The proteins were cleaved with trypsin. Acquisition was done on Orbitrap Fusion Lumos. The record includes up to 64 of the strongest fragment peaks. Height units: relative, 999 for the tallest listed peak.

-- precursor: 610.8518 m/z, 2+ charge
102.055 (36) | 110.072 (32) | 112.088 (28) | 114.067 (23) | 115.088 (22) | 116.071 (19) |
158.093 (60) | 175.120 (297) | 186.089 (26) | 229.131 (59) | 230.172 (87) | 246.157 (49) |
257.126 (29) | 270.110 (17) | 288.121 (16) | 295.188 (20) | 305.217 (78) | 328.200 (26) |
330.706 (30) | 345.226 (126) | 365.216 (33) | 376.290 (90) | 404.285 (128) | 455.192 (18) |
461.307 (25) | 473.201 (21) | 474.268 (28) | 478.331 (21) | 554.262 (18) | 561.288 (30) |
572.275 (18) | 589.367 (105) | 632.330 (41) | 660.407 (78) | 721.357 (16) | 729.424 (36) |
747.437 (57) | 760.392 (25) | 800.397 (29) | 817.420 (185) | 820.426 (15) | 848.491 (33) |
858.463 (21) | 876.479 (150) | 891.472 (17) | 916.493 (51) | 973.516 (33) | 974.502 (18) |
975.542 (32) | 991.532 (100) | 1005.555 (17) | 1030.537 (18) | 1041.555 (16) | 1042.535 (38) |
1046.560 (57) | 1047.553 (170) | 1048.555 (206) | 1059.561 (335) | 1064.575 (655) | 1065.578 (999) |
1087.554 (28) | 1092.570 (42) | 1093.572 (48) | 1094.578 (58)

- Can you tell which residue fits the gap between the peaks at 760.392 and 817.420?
  Between the peaks lies a gap of 57.028, matching glycine (G), for which the residue mass is 57.021.

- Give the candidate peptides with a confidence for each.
  [+304.2071]-VGQASEVAR
Posterior probability: 0.99

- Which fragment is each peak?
  175.120 = y1 | 246.157 = y2 | 345.226 = y3 | 474.268 = y4 | 632.330 = y6 | 760.392 = y7 | 817.420 = y8 | 404.285 = b1 | 461.307 = b2 | 589.367 = b3 | 660.407 = b4 | 747.437 = b5 | 876.479 = b6 | 975.542 = b7 | 158.093 = y1-NH3 | 229.131 = y2-NH3 | 328.200 = y3-NH3 | 800.397 = y8-NH3 | 729.424 = b5-H2O | 858.463 = b6-H2O | 376.290 = a1 | 257.126 = GQA internal | 270.110 = ASE-H2O internal | 288.121 = ASE internal | 102.055 = Imm-E | 112.088 = Imm-R-NH3 | 305.217 = intact tag